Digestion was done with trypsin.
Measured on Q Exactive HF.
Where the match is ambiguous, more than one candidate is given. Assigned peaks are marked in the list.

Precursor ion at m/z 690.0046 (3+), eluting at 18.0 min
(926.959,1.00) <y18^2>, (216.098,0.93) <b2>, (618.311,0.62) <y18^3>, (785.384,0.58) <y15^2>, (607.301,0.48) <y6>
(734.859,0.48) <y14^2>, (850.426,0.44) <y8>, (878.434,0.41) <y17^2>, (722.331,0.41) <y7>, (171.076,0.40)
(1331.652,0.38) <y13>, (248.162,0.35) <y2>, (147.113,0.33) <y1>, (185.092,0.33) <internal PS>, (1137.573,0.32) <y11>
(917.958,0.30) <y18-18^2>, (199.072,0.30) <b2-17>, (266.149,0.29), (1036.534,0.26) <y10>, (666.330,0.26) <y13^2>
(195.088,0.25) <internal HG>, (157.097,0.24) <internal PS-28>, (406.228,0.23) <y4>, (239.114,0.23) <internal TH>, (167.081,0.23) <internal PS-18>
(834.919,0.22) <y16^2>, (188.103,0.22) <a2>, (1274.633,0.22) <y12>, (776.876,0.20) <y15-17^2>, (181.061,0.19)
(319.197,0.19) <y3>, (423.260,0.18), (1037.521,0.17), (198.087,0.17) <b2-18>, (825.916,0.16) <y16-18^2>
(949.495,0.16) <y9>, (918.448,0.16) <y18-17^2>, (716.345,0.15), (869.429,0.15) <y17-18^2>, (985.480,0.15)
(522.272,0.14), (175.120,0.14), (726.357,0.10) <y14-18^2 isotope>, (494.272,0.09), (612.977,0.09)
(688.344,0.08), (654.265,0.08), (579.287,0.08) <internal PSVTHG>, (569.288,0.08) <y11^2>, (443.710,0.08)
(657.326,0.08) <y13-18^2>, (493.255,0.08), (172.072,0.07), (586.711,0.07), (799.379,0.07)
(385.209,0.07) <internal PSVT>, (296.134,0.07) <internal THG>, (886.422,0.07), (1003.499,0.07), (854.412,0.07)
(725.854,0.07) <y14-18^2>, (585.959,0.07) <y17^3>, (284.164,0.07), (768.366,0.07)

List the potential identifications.
TNPSVTHGHTSVKDNSSATK
Est. probability: 99%